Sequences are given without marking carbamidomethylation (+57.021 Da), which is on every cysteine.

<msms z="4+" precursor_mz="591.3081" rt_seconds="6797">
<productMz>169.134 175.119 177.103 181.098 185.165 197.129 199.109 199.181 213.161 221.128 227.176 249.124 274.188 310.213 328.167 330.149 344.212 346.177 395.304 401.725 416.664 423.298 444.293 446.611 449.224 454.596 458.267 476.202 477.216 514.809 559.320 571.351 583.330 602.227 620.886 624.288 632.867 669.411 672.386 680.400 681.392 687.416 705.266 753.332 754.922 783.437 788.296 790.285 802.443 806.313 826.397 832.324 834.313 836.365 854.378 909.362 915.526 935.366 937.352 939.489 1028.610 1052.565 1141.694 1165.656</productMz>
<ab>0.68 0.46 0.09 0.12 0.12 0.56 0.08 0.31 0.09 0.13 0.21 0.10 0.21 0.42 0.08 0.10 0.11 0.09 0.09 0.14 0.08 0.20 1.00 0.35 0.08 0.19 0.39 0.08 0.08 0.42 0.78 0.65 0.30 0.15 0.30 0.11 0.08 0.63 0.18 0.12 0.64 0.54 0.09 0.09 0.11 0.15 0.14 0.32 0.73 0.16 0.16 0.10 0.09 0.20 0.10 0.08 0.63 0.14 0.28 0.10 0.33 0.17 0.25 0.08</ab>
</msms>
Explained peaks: no ion series assigned
Interpretation: none found
Measured neutral mass: 2361.203 Da

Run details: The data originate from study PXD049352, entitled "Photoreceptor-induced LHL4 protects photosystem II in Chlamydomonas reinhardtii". Derived from Chlamydomonas reinhardtii. Enzymatic digestion was performed using trypsin. Recorded on Orbitrap Exploris 480.